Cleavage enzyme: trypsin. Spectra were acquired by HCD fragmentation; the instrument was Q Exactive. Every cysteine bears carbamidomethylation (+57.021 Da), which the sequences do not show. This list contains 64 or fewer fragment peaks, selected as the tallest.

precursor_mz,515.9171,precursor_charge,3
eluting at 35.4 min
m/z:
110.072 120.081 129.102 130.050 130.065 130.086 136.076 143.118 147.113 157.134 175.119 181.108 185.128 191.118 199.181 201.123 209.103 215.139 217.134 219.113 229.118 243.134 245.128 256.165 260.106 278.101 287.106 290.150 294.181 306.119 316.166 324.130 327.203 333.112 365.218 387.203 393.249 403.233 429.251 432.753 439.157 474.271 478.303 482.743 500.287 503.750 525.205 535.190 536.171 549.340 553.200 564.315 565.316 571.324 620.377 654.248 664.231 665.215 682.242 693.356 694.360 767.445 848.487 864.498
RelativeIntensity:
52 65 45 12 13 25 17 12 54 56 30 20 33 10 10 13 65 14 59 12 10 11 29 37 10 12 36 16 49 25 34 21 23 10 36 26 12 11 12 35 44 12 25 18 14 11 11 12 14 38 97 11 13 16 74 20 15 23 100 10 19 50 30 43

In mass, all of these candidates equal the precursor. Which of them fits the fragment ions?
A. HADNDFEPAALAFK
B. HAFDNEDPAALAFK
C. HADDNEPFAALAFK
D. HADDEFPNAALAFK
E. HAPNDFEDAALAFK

The answer is C.

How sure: 99%
Assignments: imm H (110.07), imm F (120.08), y1-H2O (129.10), y1-NH3 (130.09), y1 (147.11), int. AL-CO (157.13), a2 (181.11), int. AL (185.13), int. FA-CO (191.12), b2 (209.10), int. PF-CO (217.13), int. FA (219.11), int. PF (245.13), int. AAL (256.17), int. FAA (290.15), y2 (294.18), b3-H2O (306.12), int. PFA (316.17), b3 (324.13), int. AALA (327.20), b6-NH3++ (333.11), y3 (365.22), int. PFAA (387.20), int. FAAL (403.23), y8++ (432.75), b4 (439.16), y4 (478.30), int. PFAAL (500.29), a5 (525.21), b5-H2O (535.19), b5-NH3 (536.17), y5 (549.34), b5 (553.20), int. PFAALA (571.32), y6 (620.38), a6 (654.25), b6-H2O (664.23), b6-NH3 (665.22), b6 (682.24), y7 (767.45), y8 (864.50)